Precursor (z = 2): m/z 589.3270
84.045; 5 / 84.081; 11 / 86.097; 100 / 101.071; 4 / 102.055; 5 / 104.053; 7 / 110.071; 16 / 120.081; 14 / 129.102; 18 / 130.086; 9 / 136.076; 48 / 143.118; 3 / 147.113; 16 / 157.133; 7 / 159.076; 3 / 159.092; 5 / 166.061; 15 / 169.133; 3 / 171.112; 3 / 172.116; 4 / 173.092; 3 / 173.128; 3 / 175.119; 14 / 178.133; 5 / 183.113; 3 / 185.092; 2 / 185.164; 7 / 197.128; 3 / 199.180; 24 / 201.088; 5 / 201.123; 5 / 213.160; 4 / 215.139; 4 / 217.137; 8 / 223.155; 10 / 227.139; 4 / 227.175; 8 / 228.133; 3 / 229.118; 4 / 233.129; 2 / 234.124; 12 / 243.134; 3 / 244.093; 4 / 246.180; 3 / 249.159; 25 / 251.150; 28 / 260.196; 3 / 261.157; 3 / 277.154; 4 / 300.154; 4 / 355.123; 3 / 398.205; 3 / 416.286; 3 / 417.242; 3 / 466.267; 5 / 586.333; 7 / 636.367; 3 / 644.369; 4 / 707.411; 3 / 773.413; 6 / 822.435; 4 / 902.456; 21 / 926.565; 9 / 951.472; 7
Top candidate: ILEDAGIGYVK
Confidence: 99%
Modified residues: none; Molecular formula: C54H88N12O17; Error: +0.3 ppm; Explained intensity: 47%; Order taken from the database: G6-I7, G8-Y9
What each peak is:
86.097 immonium L/I
136.076 immonium Y
199.180 a2
129.102 y1-18
147.113 y1
84.081 immonium K-17
130.086 y1-17
227.175 b2
951.472 y9
102.055 immonium E
466.267 y4
84.045 immonium E-18
822.435 y8
244.093 DAG internal
228.133 GIG internal
707.411 y7
246.180 y2
636.367 y6

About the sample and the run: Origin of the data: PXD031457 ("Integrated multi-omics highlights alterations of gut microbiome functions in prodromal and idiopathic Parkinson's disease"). The sample: organism: human gut metagenome; material: feces. Protein digestion was performed with trypsin. Spectra from Q Exactive HF.